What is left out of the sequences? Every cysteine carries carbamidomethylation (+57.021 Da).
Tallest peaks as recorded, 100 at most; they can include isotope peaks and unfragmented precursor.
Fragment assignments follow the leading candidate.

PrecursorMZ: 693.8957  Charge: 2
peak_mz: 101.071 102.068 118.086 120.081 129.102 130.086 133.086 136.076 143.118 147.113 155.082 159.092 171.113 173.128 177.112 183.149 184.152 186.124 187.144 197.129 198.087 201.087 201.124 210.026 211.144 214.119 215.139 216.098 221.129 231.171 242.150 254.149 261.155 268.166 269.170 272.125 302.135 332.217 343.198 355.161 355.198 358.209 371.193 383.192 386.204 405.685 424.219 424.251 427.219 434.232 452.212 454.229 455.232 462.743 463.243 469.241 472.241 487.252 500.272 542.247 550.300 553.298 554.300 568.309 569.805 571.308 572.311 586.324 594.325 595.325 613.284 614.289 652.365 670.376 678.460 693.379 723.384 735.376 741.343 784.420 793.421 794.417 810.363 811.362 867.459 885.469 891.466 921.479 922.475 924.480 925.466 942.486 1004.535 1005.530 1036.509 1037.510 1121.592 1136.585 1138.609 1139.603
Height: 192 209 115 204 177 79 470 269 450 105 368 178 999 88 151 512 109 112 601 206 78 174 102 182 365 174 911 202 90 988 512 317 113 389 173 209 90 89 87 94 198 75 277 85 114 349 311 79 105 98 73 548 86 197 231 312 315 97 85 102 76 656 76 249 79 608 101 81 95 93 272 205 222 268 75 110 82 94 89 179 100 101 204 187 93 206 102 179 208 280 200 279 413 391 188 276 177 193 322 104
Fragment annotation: 118.086 -> y1; 231.171 -> y2; 332.217 -> y3; 171.113 -> b2; 242.150 -> b3; 371.193 -> b4; 472.241 -> b5; 571.308 -> b6; 670.376 -> b7; 784.420 -> b8; 885.469 -> b9; 942.486 -> b10; 454.229 -> b5-H2O; 553.298 -> b6-H2O; 652.365 -> b7-H2O; 867.459 -> b9-H2O; 924.480 -> b10-H2O; 925.466 -> b10-NH3; 1138.609 -> b12-H2O; 143.118 -> a2; 343.198 -> a4; 272.125 -> int(AAE); 302.135 -> int(AET); 386.204 -> int(NTGL); 455.232 -> b5-H2O 13C; 554.300 -> b6-H2O 13C; 572.311 -> b6 13C; 1139.603 -> b12-H2O 13C
Sequence: VAAETVVNTGLTLV - confident
Mods: none
Elemental formula: C61H107N15O21
Error: +0.2 ppm
Bond coverage: 12 of 13
Cleavage: one end was not made by the enzyme

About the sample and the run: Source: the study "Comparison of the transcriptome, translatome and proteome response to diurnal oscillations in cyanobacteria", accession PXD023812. Taxon: Synechocystis sp. PCC 6803 substr. GT-I. Sample details: strain: PCC 6803 substrain GT-I; material: cells; medium: BG-11; setting: turbidostat photobioreactor, artificial day-night light regime, 7% CO2. The sample was digested using trypsin. Data were collected with HCD fragmentation on Q Exactive HF.